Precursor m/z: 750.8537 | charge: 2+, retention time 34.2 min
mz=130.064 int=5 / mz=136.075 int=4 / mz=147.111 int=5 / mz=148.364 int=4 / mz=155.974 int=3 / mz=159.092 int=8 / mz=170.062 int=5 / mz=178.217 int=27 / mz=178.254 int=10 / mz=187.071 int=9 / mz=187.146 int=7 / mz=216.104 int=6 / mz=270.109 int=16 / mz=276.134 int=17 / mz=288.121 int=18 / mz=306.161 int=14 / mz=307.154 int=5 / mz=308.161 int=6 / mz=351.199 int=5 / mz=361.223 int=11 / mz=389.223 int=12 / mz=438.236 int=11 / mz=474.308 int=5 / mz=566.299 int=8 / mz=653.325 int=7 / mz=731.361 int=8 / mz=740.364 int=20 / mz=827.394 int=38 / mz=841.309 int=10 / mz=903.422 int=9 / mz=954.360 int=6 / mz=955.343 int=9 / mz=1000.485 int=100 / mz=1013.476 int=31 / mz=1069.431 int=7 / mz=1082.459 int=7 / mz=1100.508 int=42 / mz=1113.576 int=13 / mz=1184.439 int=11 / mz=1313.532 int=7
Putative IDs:
1) GETLSWSSSGASGFK: 0.99
Formula: C65H97N17O24 | Monoisotopic mass: 1499.6892 Da | Precursor error: +2.4 ppm | Share of listed intensity explained: 40% | Bonds covered: 11 of 14 | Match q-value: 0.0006 | Residues whose order the peaks leave open: G1-E2, G10-A11, G13-F14
Peak labels: y1 +K = 147.11; y3 +GF = 351.20; y4 +S = 438.24; y6 +GA = 566.30; y7 +S = 653.33; y8 +S = 740.36; y9 +S = 827.39; y10 +W = 1013.48; y11 +S = 1100.51; b2 +GE = 187.07; b3 +T = 288.12; b3-H2O = 270.11; W immonium = 159.09

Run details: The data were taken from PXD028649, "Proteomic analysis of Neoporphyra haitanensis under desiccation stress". The origin of the sample is Pyropia haitanensis. Recorded for this sample: material: thalli; treatment: hydrated (control). Protein digestion was performed with trypsin. The instrument in this experiment was Orbitrap Fusion Lumos; ions were fragmented by HCD.